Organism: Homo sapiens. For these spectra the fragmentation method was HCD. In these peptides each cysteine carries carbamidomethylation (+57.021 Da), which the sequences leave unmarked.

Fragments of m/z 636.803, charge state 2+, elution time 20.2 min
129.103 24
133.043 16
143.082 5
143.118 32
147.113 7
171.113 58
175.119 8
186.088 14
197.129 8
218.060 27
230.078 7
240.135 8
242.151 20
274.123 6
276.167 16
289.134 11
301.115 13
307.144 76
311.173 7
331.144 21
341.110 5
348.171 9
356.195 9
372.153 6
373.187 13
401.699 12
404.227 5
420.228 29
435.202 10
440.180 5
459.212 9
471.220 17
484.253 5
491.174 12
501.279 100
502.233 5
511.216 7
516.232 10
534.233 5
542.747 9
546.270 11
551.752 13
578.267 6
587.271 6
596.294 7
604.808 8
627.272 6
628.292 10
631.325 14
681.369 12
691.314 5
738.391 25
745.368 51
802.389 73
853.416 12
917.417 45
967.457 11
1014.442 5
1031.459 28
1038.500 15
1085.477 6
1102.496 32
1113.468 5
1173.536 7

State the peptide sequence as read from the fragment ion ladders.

Neutral mass 1271.591 Da (precursor m/z 636.803, 2+).

y fragments, read from the C-terminus, starting with one water and one proton (19.018):
y1 175.119: +156.101 = R
y2 276.167: +101.048 = T
y3 404.227: +128.060 = Q
y4 501.279: +97.052 = P
y6 745.368: +244.089 = a gap, perhaps D + E, or M(+15.99) + P
y7 802.389: +57.021 = G
y8 917.417: +115.028 = D
y9 1031.459: +114.042 = N
y10 1102.496: +71.037 = A
y11 1173.536: +71.040 = A
Subtract the last y ion from the whole peptide (MH+): 99.06 = V

Reading the b ions from the N-terminus, with a proton (1.007) as the start:
b2 171.113: +170.106 = a gap, perhaps A + V, or G + L/I
b3 242.151: +71.038 = A
b4 356.195: +114.044 = N
b5 471.220: +115.025 = D

These steps get as far as VAANDG[gap 244.089]PQTR, leaving the gaps open.

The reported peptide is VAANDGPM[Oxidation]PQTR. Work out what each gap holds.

- PM[Oxidation]: calculated 244.088, observed 244.089
Its calculated mass is 1271.593 Da, and the precursor gives 1271.591.

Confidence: 0.99
Identified fragments: 143.082 (AA internal), 143.118 (a2+), 171.113 (b2+), 175.119 (y1+), 186.088 (AN internal), 230.078 (ND internal), 242.151 (b3+), 276.167 (y2+), 301.115 (AND internal), 356.195 (b4+), 372.153 (AAND internal), 373.187 (y6++), 401.699 (y7++), 404.227 (y3+), 459.212 (y8++), 471.220 (b5+), 484.253 (y4-NH3+), 501.279 (y4+), 511.216 (b6-NH3+), 516.232 (y9++), 542.747 (y10-H2O++), 551.752 (y10++), 578.267 (y11-H2O++), 587.271 (y11++), 604.808 (prec-CH4SO++), 628.292 (prec-NH3++), 681.369 (y6-CH4SO+), 738.391 (y7-CH4SO+), 745.368 (y6+), 802.389 (y7+), 853.416 (y8-CH4SO+), 917.417 (y8+), 967.457 (y9-CH4SO+), 1014.442 (y9-NH3+), 1031.459 (y9+), 1038.500 (y10-CH4SO+), 1085.477 (y10-NH3+), 1102.496 (y10+), 1173.536 (y11+)